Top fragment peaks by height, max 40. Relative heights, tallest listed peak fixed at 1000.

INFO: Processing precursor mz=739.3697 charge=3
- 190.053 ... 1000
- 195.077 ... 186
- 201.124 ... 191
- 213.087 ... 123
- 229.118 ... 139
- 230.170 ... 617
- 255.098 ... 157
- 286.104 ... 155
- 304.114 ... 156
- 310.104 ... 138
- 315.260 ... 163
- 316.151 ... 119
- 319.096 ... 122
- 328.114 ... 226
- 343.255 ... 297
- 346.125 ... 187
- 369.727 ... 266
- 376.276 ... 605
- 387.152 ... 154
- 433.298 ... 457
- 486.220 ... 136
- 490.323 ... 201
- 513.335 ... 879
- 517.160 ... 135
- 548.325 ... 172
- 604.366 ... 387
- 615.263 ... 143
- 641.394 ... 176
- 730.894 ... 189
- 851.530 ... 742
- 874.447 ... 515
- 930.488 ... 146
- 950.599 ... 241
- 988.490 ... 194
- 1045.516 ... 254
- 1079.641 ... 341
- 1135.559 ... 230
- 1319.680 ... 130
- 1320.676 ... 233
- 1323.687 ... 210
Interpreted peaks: b(1) 190.05 | int(VT) 201.12 | int(VE) 229.12 | whole tag 230.17 | b(2)-64 255.10 | int(TSD-18) 286.10 | int(TSD) 304.11 | int(TDV) 316.15 | b(2) 319.10 | int(ETD-18) 328.11 | int(ETD) 346.13 | y(4)^2 369.73 | y(1) 376.28 | y(2) 513.34 | b(4)-18 517.16 | y(3) 641.39 | y(5) 851.53 | y(6) 950.60 | y(7) 1079.64
ID: [Acetyl]-M[Oxidation]ETDVTSDTVEVLPQHK[TMT6plex], very strong
Chemical formula: C91[13C]4H155N22[15N]O35S
Theoretical neutral mass: 2215.0881 Da
Explained intensity: 58%
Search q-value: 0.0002
Organism: Mus musculus

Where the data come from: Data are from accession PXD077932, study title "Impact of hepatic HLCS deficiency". organism=Mus musculus. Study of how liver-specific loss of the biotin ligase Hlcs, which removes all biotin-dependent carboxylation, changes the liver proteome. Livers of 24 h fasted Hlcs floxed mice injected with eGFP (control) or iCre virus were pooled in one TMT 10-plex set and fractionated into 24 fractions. Digestion protease: trypsin. Setup: Orbitrap Fusion Lumos, HCD.